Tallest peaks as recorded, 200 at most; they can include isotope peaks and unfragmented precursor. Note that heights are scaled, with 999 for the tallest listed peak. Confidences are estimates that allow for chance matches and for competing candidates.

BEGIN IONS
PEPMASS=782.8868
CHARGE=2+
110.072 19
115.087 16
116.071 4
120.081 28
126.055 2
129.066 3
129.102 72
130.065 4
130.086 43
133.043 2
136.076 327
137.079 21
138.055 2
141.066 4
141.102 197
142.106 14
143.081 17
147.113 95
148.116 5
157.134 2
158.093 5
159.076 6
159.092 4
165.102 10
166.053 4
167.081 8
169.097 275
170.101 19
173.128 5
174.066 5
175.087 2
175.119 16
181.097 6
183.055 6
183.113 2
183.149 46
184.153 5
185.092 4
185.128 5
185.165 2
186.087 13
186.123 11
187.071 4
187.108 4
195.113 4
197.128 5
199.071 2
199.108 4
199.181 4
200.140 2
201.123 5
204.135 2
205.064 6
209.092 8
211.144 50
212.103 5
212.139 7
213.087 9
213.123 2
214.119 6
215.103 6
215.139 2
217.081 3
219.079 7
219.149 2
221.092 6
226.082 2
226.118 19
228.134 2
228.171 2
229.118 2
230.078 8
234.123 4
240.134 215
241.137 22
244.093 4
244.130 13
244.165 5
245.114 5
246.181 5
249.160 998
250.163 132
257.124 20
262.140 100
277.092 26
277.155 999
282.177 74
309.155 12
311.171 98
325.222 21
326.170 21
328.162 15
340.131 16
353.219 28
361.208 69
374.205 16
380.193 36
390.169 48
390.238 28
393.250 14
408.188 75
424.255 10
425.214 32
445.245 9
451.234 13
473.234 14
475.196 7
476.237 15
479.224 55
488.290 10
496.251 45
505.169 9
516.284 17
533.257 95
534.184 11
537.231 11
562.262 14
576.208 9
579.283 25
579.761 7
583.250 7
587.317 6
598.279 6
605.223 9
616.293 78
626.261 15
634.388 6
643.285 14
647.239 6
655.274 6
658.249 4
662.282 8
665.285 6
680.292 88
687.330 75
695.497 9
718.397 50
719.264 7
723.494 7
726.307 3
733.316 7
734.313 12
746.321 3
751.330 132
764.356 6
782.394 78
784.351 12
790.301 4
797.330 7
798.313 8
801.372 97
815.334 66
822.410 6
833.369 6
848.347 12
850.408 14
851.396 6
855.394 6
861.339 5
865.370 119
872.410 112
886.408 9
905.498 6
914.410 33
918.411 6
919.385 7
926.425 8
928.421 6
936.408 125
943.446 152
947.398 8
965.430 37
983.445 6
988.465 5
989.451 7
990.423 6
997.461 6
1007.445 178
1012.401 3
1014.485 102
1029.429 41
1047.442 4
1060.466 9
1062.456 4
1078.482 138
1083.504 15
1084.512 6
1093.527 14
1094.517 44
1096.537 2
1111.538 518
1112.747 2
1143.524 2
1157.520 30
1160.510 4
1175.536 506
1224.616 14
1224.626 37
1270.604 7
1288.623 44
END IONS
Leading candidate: IYLPAAANAM[Oxidation]GDVDK - near certain, 99%
Elemental formula: C68H109N17O23S | Monoisotopic mass: 1563.7603 Da | Matched intensity: 81% | Backbone bonds with an ion: 13 of 14 | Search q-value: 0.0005 | Cleavage: one end was not made by the enzyme
Fragment assignments:
ion	m/z
y1	147.113
y2	262.140
y3	361.208
y4	476.237
y5	533.257
y6	680.292
y7	751.330
y8	865.370
y9	936.408
y10	1007.445
y11	1078.482
y12	1175.536
y13	1288.623
b2	277.155
b3	390.238
y1-H2O	129.102
y1-NH3	130.086
y2-H2O	244.130
y2-NH3	245.114
y6-CH4SO	616.293
y6-H2O	662.282
y7-CH4SO	687.330
y7-H2O	733.316
y8-CH4SO	801.372
y8-NH3	848.347
y9-CH4SO	872.410
y9-NH3	919.385
y10-CH4SO	943.446
y10-NH3	990.423
y11-CH4SO	1014.485
y11-H2O	1060.466
y12-CH4SO	1111.538
y12-H2O	1157.520
y12-NH3^2	579.761
y13-CH4SO	1224.626
y13-H2O	1270.604
a2	249.160
internal AA-CO	115.087
internal PA-CO	141.102
internal AA	143.081
internal AN-CO	158.093
internal PA	169.097
internal LP-CO	183.149
internal AN	186.087
internal DV-CO	187.108
internal M[Oxidation]G	205.064
internal LP	211.144
internal AAA	214.119
internal DV	215.103
internal AM[Oxidation]	219.079
internal PAA	240.134
internal AAN	257.124
internal PAAA	311.171
internal AAAN	328.162
internal LPAA	353.219
internal YLP	374.205
internal PAAAN	425.214
internal YLPA	445.245
internal PAAANA	496.251
imm Y	136.076
imm Y iso1	137.079
internal PA-CO iso1	142.106
y1 iso1	148.116
internal PA iso1	170.101
internal LP-CO iso1	184.153
internal PAA iso1	241.137
a2 iso1	250.163

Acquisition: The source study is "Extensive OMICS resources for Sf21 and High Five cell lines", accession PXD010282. The study covers Spodoptera frugiperda and Trichoplusia ni. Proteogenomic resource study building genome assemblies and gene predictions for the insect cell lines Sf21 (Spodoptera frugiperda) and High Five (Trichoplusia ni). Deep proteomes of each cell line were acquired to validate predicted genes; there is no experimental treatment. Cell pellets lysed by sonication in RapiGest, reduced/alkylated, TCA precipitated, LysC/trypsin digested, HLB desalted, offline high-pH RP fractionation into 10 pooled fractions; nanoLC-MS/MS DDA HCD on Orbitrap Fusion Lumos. Proteolysis: trypsin. Fragments with a clear isotope pattern were recalculated as singly charged ions.